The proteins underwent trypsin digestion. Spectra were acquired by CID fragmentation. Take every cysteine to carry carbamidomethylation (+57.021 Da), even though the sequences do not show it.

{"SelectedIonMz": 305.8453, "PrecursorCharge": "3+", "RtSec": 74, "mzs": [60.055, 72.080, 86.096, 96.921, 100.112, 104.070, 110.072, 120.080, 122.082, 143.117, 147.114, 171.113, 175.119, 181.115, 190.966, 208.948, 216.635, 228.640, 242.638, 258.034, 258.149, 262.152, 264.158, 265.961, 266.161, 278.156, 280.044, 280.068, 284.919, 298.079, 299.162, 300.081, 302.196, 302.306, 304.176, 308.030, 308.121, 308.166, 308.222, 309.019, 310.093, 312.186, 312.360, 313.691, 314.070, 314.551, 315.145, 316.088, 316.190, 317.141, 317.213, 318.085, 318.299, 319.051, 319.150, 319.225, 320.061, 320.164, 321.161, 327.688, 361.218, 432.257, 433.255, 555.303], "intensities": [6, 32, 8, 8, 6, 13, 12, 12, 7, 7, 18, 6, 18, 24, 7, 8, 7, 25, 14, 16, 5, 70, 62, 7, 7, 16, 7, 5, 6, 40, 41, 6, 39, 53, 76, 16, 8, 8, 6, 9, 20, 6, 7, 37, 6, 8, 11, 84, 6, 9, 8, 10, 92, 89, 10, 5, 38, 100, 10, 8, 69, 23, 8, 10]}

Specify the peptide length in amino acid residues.
Residues: 8.

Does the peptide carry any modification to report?
No.

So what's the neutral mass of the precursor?
The calculation (m/z − 1.00728) × 3 returns 914.514 Da.

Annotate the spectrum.
y1 +R	175.12
y2 +S	262.15
y3 +V	361.22
y3++	181.12
y4 +A	432.26
y4++	216.64
b2 +HK	266.16
b4++ +AF	242.64
b5 +A	555.30
b5++	278.16
b6++ +V	327.69
imm(V)	72.08
imm(H)	110.07
imm(F)	120.08

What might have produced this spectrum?
HKAFAVSR (probable, 90%)

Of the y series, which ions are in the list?
y1, y2, y3 and y4.

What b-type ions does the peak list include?
b2, b4, b5 and b6.